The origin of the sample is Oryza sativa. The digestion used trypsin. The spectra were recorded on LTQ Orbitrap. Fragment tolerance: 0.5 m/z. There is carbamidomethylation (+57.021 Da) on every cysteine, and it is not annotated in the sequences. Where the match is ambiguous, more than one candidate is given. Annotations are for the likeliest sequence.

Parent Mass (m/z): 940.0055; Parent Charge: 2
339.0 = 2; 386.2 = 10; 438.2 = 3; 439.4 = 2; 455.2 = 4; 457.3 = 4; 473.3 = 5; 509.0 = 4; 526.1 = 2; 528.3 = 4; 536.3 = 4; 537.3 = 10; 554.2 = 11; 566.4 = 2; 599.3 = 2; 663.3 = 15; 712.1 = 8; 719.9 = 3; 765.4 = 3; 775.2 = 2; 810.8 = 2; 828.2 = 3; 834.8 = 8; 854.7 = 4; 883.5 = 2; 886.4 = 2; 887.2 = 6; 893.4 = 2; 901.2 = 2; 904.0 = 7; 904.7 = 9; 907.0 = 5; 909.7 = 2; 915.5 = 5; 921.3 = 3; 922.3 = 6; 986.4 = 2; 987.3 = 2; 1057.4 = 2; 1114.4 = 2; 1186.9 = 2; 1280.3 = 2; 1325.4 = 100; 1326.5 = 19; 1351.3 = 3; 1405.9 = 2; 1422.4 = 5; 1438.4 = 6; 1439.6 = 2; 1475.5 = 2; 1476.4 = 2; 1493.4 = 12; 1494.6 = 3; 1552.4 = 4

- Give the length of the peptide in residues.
  23 residues long.

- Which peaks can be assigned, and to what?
  386.2 is y4 | 457.3 is y5 | 528.3 is y6 | 599.3 is y7 | 828.2 is y10 | 915.5 is y11 | 1057.4 is y13 | 1325.4 is y17 | 663.3 is y17(2+) | 719.9 is y18(2+) | 1552.4 is y19 | 854.7 is y21(2+) | 904.7 is y22(2+) | 554.2 is b6 | 765.4 is b9 | 893.4 is b11 | 1351.3 is b17 | 1422.4 is b18 | 1493.4 is b19 | 536.3 is b6-H2O | 537.3 is b6-NH3 | 1326.5 is y17 isotope

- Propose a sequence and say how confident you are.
  AVGVNLPGGGAASSAAAAAPAAK (99%)

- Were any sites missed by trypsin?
  Missed cleavages: none.